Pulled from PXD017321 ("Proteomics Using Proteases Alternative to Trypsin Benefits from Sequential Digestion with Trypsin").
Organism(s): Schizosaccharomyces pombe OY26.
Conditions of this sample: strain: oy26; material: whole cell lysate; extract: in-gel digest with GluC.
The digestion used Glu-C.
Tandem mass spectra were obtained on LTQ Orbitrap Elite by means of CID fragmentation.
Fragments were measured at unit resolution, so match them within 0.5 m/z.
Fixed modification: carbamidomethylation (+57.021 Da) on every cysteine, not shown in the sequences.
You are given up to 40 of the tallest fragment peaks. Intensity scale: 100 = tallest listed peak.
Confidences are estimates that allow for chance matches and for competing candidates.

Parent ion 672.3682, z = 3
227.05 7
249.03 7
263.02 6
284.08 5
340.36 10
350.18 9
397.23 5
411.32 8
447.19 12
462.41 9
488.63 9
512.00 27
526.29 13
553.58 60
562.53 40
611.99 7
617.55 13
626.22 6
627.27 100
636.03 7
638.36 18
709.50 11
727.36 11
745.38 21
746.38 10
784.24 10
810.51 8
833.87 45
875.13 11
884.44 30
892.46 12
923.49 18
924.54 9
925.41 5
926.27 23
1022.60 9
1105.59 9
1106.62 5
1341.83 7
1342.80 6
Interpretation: (+26.02)-TGVIKPGMIVTFAPAGVTTE, 80%
Ions assigned:
249.03: y2
350.18: y3
745.38: y8
892.46: y9
284.08: b3
397.23: b4
340.36: b7 2+
810.51: b8
923.49: b9
462.41: b9 2+
1022.60: b10
512.00: b10 2+
562.53: b11 2+
636.03: b12 2+
1341.83: b13
784.24: b16 2+
833.87: b17 2+
884.44: b18 2+
727.36: y8-H2O
1105.59: b11-H2O
553.58: b11-H2O 2+
875.13: b18-H2O 2+
627.27: b12-H2O 2+ or b12-NH3 2+
746.38: y8 iso1
924.54: b9 iso1
1342.80: b13 iso1